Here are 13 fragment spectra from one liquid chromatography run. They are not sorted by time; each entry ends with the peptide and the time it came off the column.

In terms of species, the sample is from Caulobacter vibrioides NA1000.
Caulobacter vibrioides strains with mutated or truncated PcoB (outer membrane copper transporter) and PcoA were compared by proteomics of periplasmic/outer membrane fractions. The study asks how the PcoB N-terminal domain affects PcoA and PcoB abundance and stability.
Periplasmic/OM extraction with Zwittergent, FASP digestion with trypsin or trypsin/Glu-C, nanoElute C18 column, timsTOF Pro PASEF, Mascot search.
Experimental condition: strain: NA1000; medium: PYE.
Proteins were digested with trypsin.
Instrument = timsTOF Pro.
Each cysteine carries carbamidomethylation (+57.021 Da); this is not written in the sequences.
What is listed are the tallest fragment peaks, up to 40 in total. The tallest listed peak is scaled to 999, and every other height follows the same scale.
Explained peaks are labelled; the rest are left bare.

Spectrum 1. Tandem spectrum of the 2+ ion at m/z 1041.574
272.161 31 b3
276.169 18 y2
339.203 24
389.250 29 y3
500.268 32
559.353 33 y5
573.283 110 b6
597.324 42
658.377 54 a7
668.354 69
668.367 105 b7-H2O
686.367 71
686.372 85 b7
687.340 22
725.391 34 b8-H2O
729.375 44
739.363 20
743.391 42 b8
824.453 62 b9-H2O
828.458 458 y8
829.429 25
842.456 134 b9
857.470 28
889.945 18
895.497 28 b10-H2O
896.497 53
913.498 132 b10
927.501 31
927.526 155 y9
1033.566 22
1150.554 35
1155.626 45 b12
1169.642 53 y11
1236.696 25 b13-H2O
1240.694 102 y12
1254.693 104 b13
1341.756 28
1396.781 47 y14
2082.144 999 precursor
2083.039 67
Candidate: LASVSDIGVAEIVPGDAVLTR [firm]
Elution time: 49.6 minutes

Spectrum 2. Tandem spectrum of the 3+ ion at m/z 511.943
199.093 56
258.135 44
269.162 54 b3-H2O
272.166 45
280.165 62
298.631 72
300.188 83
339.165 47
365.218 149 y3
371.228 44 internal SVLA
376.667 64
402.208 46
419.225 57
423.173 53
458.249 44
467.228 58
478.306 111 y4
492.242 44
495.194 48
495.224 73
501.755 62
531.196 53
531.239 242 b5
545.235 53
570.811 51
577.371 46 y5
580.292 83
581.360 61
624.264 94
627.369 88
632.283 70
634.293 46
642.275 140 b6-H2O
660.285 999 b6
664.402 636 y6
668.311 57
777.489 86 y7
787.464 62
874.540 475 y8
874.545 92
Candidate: KASDEEPLSVLAFK [firm]
Elution time: 40.8 minutes

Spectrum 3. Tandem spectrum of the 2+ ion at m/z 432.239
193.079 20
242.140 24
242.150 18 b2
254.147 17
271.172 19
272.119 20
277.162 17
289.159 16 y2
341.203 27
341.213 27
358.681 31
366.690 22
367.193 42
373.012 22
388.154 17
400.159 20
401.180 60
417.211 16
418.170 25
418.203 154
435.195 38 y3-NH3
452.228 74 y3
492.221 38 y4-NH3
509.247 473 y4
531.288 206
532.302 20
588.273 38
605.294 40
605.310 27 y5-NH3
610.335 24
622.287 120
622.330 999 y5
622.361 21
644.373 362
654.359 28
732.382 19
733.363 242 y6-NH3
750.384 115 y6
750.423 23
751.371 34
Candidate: LQIGYNR [firm]
Elution time: 21.9 minutes

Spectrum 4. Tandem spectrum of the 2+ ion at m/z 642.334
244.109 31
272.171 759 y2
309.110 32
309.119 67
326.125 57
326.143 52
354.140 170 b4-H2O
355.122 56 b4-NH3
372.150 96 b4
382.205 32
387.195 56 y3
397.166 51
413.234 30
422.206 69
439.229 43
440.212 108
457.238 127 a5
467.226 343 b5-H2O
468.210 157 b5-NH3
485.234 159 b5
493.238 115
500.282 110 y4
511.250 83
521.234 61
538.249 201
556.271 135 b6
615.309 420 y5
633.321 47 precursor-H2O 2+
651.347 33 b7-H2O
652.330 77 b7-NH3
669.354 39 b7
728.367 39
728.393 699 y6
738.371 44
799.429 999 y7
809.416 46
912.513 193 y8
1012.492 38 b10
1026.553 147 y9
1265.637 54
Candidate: EGANLALDIDPR [firm]
Elution time: 36.4 minutes

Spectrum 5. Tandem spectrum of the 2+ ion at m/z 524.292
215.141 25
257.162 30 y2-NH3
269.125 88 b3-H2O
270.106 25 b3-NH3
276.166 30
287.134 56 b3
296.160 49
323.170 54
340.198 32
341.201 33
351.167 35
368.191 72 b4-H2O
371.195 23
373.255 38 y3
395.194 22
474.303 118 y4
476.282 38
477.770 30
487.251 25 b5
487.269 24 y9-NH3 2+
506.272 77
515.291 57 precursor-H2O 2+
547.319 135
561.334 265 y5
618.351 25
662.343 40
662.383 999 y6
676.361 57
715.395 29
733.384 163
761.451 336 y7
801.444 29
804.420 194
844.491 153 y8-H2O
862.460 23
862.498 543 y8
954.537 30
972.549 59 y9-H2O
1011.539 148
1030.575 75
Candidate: GQTVTSTVVR [firm]
Likely co-fragmented peptide: ELAGEATVTR, 2+, precursor 523.78. Ions: y2 276.166, b4 371.195, y4 476.282, y5 547.319, y6 676.361, y7 733.384, y8 804.420
Elution time: 17.2 minutes

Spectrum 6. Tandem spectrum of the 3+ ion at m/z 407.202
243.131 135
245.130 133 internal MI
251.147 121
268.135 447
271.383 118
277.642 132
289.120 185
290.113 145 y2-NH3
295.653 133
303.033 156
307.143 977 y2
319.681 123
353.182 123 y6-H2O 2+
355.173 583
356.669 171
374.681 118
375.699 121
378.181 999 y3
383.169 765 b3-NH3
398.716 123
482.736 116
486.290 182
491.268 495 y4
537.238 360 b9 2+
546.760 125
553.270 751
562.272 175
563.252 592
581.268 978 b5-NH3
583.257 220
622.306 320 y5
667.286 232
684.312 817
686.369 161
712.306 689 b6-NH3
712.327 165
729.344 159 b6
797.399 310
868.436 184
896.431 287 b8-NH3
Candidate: QDRPTMIACK [firm]
Elution time: 15.0 minutes

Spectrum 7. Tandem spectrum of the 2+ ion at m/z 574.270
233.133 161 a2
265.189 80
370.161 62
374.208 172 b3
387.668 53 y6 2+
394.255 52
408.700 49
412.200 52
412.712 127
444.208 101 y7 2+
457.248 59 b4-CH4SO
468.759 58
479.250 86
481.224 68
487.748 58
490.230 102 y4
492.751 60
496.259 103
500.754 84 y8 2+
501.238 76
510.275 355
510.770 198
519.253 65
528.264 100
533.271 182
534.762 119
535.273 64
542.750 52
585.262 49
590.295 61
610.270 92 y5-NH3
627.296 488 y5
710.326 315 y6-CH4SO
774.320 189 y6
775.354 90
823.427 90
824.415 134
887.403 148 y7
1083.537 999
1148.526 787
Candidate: M(+15.99)LLM(+15.99)HSNNR [firm]
Elution time: 10.2 minutes

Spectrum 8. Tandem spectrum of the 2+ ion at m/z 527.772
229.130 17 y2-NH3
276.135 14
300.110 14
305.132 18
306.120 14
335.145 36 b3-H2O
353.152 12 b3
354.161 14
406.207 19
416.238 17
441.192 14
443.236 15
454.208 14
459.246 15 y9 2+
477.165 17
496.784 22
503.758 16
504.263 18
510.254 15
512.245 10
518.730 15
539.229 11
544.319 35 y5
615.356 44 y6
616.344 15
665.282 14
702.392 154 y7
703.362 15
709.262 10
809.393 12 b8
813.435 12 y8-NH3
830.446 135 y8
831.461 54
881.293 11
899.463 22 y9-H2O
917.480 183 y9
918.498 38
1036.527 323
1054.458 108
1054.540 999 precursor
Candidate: HSQSAQAVAR [firm]
Elution time: 3.2 minutes

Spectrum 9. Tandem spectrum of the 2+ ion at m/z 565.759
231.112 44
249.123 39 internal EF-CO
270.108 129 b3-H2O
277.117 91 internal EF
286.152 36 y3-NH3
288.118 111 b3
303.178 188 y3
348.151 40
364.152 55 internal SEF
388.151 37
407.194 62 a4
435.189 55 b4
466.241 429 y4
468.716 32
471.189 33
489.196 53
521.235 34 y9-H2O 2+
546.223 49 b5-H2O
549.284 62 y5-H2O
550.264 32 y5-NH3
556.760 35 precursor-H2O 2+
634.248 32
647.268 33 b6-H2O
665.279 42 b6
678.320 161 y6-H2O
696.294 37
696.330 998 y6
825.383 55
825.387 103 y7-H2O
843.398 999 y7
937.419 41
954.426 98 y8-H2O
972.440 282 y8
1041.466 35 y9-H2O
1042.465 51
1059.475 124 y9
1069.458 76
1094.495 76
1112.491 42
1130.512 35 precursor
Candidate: ASEFETYGAR [firm]
Elution time: 20.3 minutes

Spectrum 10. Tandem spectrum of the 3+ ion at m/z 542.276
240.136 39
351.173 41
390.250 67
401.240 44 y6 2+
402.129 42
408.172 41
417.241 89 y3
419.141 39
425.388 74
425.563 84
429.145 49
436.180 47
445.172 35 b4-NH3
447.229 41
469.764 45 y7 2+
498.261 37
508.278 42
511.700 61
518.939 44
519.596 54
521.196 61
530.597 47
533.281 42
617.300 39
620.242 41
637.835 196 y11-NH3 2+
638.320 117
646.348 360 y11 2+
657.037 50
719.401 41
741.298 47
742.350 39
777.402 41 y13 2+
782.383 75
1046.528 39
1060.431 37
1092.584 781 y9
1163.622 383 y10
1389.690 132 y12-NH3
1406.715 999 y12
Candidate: AFDQAPGHLRDELR [firm]
Elution time: 24.8 minutes

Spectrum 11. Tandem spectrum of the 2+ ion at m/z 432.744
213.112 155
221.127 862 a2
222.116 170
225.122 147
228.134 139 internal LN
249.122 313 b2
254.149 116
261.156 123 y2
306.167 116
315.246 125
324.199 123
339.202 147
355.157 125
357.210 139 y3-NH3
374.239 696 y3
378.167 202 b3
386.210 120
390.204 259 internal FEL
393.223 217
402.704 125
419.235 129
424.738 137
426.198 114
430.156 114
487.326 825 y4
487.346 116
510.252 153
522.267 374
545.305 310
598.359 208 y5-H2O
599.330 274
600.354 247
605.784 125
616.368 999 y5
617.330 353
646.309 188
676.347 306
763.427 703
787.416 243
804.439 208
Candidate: TFELLNK [firm]
Elution time: 32.0 minutes

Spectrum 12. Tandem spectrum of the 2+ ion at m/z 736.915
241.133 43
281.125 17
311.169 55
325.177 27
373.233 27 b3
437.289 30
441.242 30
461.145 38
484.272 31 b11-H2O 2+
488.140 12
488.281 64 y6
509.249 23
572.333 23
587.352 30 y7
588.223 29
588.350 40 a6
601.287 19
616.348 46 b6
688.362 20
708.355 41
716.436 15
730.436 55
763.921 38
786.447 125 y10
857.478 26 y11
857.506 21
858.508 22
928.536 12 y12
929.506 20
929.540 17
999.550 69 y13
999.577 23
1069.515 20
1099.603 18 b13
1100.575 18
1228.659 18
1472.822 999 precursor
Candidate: KLMTAAAGAAVGGAGVK [firm]
Elution time: 23.0 minutes

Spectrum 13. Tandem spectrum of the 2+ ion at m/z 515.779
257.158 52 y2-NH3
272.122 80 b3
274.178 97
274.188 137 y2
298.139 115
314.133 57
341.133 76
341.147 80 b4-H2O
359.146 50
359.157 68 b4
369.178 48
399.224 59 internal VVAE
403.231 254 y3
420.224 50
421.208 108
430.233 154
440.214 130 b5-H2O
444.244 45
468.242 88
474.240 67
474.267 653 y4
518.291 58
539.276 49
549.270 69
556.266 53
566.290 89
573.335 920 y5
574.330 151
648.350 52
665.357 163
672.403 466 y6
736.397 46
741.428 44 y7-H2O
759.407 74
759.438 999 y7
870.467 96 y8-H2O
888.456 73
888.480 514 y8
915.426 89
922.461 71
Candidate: AAESVVAEVR [firm]
Elution time: 21.9 minutes